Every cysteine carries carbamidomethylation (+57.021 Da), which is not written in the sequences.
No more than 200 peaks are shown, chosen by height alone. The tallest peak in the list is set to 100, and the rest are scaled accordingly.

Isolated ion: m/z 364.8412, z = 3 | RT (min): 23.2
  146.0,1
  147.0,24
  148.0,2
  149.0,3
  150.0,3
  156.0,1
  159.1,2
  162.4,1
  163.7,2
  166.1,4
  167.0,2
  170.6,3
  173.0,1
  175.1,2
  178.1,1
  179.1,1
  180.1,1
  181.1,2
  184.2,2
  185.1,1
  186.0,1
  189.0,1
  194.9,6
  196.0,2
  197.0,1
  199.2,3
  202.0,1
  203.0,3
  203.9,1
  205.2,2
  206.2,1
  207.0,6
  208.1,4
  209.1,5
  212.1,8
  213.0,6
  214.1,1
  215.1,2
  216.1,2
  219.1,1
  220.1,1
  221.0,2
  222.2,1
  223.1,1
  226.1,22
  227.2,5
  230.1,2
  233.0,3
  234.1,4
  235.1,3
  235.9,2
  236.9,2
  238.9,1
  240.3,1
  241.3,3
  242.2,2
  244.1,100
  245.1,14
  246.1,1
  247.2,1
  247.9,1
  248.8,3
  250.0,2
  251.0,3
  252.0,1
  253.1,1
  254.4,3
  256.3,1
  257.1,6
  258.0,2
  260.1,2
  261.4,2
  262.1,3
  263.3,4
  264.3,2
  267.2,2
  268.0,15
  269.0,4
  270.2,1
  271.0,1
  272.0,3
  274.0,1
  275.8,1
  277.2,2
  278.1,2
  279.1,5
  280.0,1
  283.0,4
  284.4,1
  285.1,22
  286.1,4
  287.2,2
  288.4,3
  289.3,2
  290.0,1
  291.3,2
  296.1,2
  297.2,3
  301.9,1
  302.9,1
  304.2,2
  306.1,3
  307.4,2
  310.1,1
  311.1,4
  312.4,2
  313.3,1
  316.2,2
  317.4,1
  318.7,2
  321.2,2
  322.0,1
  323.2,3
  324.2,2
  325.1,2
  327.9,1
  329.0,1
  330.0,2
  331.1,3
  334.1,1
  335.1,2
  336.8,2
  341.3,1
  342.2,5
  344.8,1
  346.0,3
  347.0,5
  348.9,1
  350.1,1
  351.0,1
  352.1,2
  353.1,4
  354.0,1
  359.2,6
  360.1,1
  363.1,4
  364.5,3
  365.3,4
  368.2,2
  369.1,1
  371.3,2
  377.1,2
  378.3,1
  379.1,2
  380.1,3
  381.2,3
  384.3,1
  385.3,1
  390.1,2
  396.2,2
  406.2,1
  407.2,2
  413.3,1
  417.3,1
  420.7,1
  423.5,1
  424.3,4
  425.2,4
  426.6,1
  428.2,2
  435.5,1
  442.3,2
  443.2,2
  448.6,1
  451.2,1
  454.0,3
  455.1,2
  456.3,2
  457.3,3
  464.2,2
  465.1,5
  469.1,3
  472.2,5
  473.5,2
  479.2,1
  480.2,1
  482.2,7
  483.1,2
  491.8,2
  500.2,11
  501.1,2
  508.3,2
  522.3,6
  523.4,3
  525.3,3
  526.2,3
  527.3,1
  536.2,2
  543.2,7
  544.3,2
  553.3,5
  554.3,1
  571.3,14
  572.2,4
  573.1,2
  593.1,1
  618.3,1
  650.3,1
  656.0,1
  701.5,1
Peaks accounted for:
m/z 147.0: y(1)+ +K
m/z 244.1: y(2)+ +P
m/z 522.3: y(4)+ +YD
m/z 285.1: b(2)+ +FH
m/z 443.2: b(4)+ +GT
m/z 500.2: b(5)+ +G
m/z 571.3: b(6)+ +A
m/z 226.1: y(2)-H2O+
m/z 268.0: b(2)-NH3+
m/z 501.1: b(5)+ M+1
m/z 523.4: y(4)+ M+1
m/z 572.2: b(6)+ M+1
Possible identities:
1. FHGTGAYDPK	0.99
Chemical formula: C50H69N13O15
Matched intensity: 34%
Cleavages seen: 6 of 9
Protein match: 1-deoxy-D-xylulose-5-phosphate synthase (dxs, D6GQF0)
Residues: 294-303
Taxon: Filifactor alocis
Neutral mass: 1091.502 Da
Residues whose order the peaks leave open: F1-H2, G3-T4, Y7-D8

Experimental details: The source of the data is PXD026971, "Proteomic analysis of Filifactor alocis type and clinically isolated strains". Origin (species): Filifactor alocis. Plate-grown cells (FAA, anaerobic, 3 days) suspended in PBS, digested with PreOmics iST kit; nano-LC C18 (EASY-Spray) 110 min gradient, Orbitrap Fusion DDA, HCD ion trap MS/MS; pooled reference sample for Progenesis label-free quantification. Sample details: material: cells; medium: fastidious anaerobe agar; time: 3 days; extract: tryptic digest (PreOmics iST). The enzyme used for digestion was trypsin. Tandem mass spectra were obtained on Orbitrap Fusion by means of HCD fragmentation. The fragment scans are low resolution (about ±0.5 m/z).